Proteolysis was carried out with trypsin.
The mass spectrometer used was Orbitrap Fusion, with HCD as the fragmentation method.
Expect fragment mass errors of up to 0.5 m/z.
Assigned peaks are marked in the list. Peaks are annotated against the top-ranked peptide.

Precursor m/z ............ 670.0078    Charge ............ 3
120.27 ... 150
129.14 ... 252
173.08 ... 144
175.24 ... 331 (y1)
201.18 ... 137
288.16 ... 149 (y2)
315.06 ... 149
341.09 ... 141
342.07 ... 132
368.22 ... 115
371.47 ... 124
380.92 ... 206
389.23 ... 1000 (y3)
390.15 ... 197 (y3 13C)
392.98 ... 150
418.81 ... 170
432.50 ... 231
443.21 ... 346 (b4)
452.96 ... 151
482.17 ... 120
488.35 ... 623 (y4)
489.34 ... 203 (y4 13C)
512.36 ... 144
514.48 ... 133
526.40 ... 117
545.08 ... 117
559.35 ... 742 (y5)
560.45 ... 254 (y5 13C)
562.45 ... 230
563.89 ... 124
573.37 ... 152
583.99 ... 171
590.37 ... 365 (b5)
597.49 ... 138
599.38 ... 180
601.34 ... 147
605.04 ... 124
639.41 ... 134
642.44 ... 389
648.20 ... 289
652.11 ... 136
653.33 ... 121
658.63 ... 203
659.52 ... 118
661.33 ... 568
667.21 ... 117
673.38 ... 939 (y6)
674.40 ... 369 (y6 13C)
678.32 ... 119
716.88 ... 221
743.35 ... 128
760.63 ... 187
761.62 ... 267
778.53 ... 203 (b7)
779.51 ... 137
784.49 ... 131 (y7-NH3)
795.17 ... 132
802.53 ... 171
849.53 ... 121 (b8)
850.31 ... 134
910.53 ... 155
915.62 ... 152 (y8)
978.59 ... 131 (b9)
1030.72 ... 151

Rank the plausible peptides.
{"KSQVFSTAEDNQNAVTIR": "high, 99%"}

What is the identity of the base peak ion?
The peak at m/z 389.23 is assigned to y3, which represents the last 3 residues (TIR), charge 1+.

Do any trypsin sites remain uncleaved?
1 left uncut: after K1.

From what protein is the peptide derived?
Chaperone protein DnaK (dnaK, A9W6R7), residues 417 to 434.